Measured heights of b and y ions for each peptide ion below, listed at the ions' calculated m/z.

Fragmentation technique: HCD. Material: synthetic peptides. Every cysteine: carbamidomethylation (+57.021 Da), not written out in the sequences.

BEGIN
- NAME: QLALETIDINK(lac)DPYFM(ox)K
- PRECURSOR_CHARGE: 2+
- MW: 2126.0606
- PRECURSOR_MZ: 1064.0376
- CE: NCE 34
mass       INTENSITY  label
701.3327   100        y(5)
313.1870   66         b(3)
242.1499   45         b(2)
294.1482   25         y(2)
441.2166   20         y(3)
816.3597   17         y(6)
1130.5187  12         y(8)
1358.6296  11         y(10)
147.1128   11         y(1)
1572.7615  9          y(12)
426.2711   8          b(4)
656.3614   7          b(6)
1243.6028  7          y(9)
1016.4758  6          y(7)
604.2800   5          y(4)
1471.7137  5          y(11)
END

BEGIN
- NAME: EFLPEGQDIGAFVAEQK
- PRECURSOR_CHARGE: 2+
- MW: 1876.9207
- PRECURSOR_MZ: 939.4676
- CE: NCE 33
mass       INTENSITY  label
277.1183   100        b(2)
849.4465   87         y(8)
1488.7329  78         y(14)
744.8701   60         y(14)(2+)
1262.6376  57         y(12)
475.2511   48         y(4)
1077.5575  41         y(10)
962.5306   37         y(9)
574.3195   27         y(5)
275.1714   26         y(2)
147.1128   26         y(1)
721.3879   25         y(6)
1391.6802  21         y(13)
792.4250   14         y(7)
404.2140   12         y(3)
801.4121   9          y(15)(2+)
390.2024   7          b(3)
603.3117   5          y(11)(2+)
1205.6161  5          y(11)
696.3437   3          y(13)(2+)
END

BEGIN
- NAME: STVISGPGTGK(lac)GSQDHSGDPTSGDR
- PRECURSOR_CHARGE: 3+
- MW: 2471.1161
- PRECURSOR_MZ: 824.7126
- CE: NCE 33
mass       INTENSITY  label
632.2998   100        y(6)
1036.4492  51         y(21)(2+)
964.4225   45         y(19)(2+)
992.9332   40         y(20)(2+)
288.1554   36         b(3)
175.1190   25         y(1)
836.8615   23         y(16)(2+)
1092.9912  20         y(22)(2+)
891.3802   19         y(9)
1415.5782  15         y(14)
189.0870   14         b(2)
1028.4392  14         y(10)
708.2927   14         y(14)(2+)
804.3483   12         y(8)
887.3854   10         y(17)(2+)
1143.4661  9          y(11)
434.1994   7          y(4)
END

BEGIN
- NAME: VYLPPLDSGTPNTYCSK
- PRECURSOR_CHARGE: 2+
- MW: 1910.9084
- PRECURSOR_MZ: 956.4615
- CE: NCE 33
mass       INTENSITY  label
768.8536   100        y(14)(2+)
263.1390   36         b(2)
147.1128   28         y(1)
394.1755   20         y(3)
869.3822   19         y(7)
1114.4834  15         y(10)
720.3272   14         y(13)(2+)
1536.6998  14         y(14)
1439.6471  11         y(13)
234.1448   10         y(2)
970.4299   9          y(8)
1027.4513  8          y(9)
END

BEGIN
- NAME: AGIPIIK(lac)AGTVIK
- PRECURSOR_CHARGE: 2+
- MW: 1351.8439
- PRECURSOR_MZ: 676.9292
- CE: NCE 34
mass       INTENSITY  label
901.5717   100        y(8)
1111.7085  63         y(10)
556.3579   61         y(10)(2+)
788.4876   61         y(7)
147.1128   51         y(1)
588.3715   47         y(6)
260.1969   32         y(2)
1014.6558  26         y(9)
517.3344   18         y(5)
242.1499   14         b(3)
339.2027   12         b(4)
129.0659   9          b(2)
359.2653   6          y(3)
END

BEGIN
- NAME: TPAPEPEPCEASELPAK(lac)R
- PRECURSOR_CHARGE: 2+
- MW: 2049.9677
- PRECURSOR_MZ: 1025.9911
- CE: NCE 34
mass       INTENSITY  label
543.3250   100        y(4)
175.1190   93         y(1)
199.1077   90         b(2)
943.5207   55         y(8)
270.1448   54         b(3)
872.4836   54         y(7)
496.2402   46         b(5)
656.4090   36         y(5)
367.1976   24         b(4)
1072.5634  20         y(9)
722.3356   15         b(7)
785.4516   12         y(6)
446.2722   11         y(3)
375.2350   9          y(2)
END

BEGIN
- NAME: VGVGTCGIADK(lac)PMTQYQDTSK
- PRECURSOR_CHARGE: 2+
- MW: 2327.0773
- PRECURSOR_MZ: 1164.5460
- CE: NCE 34
mass       INTENSITY  label
1198.5409  100        y(10)
741.3414   31         y(6)
1584.7211  28         y(13)
970.4476   25         y(8)
1398.6570  19         y(11)
578.2780   18         y(5)
1513.6840  13         y(12)
335.1925   12         y(3)
450.2195   11         y(4)
234.1448   9          y(2)
869.4000   8          y(7)
1754.8265  8          y(15)
147.1128   7          y(1)
157.0972   5          b(2)
END

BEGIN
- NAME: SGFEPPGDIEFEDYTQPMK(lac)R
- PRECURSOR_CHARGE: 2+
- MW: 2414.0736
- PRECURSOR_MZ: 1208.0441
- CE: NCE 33
mass       INTENSITY  label
997.9619   100        y(16)(2+)
603.3283   46         y(4)
995.4979   25         y(7)
1515.6785  20         y(11)
175.1190   18         y(1)
1386.6359  18         y(10)
292.1292   15         b(3)
1239.5674  15         y(9)
832.4346   14         y(6)
1110.5248  13         y(8)
949.4355   11         y(15)(2+)
1628.7625  11         y(12)
1897.8636  8          y(15)
731.3868   8          y(5)
1994.9164  6          y(16)
1800.8109  5          y(14)
421.1718   4          b(4)
375.2350   4          y(2)
1743.7894  3          y(13)
900.4098   3          b(9)
506.2755   2          y(3)
518.2245   2          b(5)
END

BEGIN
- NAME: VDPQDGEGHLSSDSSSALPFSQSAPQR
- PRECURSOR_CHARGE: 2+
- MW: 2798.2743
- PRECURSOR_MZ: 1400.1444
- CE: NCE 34
mass       INTENSITY  label
1017.5112  100        y(9)
1293.0968  27         y(25)(2+)
400.2303   25         y(3)
1462.7285  20         y(14)
1130.5953  17         y(10)
1751.8195  16         y(17)
1288.6644  13         y(12)
773.3900   13         y(7)
558.2994   12         y(5)
1864.9036  11         y(18)
935.3854   11         b(9)
1664.7875  10         y(16)
175.1190   9          y(1)
1001.4849  7          y(19)(2+)
1577.7554  6          y(15)
471.2674   6          y(4)
686.3580   6          y(6)
1375.6964  6          y(13)
END

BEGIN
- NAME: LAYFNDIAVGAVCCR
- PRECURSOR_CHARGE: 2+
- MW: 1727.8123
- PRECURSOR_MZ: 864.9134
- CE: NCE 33
mass       INTENSITY  label
892.4128   100        y(8)
722.3073   79         y(6)
821.3757   50         y(7)
1234.5667  41         y(11)
1005.4968  38         y(9)
1120.5238  28         y(10)
1381.6351  23         y(12)
348.1918   16         b(3)
495.1802   15         y(3)
185.1284   14         b(2)
594.2487   10         y(4)
665.2858   10         y(5)
175.1190   8          y(1)
724.3301   6          b(6)
335.1496   5          y(2)
1544.6985  5          y(13)
1615.7356  2          y(14)
495.2602   1          b(4)
837.4141   1          b(7)
609.3031   1          b(5)
END

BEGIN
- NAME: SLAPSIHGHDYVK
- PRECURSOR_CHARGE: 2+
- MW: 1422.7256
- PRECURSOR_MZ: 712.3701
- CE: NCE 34
mass       INTENSITY  label
201.1234   100        b(2)
576.7935   81         y(10)(2+)
1152.5796  73         y(10)
855.4108   51         y(7)
718.3519   43         y(6)
147.1128   33         y(1)
612.3120   29         y(11)(2+)
1055.5269  22         y(9)
272.1605   19         b(3)
1223.6167  16         y(11)
409.2445   16         y(3)
428.2090   16         y(7)(2+)
246.1812   15         y(2)
661.3304   13         y(5)
968.4948   10         y(8)
528.2671   9          y(9)(2+)
1015.4955  9          b(10)
524.2715   9          y(4)
1178.5588  8          b(11)
484.7511   7          y(8)(2+)
1277.6273  6          b(12)
589.7831   4          b(11)(2+)
369.2133   4          b(4)
508.2514   4          b(10)(2+)
706.3882   2          b(7)
456.2453   2          b(5)
668.8541   2          y(12)(2+)
900.4686   2          b(9)
END

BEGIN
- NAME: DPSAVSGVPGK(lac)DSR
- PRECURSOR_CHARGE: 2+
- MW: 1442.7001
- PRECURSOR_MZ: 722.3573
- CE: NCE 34
mass       INTENSITY  label
974.4902   100        y(9)
731.3682   94         y(6)
175.1190   55         y(1)
887.4581   43         y(8)
1073.5586  36         y(10)
371.1561   28         b(4)
262.1510   27         y(2)
470.2245   17         b(5)
213.0870   16         b(2)
1144.5957  11         y(11)
1231.6277  11         y(12)
830.4366   9          y(7)
300.1190   9          b(3)
614.2780   8          b(7)
867.4207   8          b(10)
713.3464   6          b(8)
635.3015   5          b(13)(2+)
END

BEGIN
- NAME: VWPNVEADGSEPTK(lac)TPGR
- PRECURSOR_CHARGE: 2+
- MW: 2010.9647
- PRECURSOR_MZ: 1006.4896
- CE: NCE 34
mass       INTENSITY  label
828.4574   100        y(7)
1101.5535  88         y(10)
329.1932   72         y(3)
1416.6602  62         y(13)
1287.6176  56         y(12)
1216.5804  46         y(11)
430.2408   31         y(4)
175.1190   29         y(1)
286.1550   23         b(2)
1515.7285  20         y(14)
957.5000   19         y(8)
1044.5320  18         y(9)
1726.8242  17         y(16)
863.9158   11         y(16)(2+)
725.3617   9          b(6)
END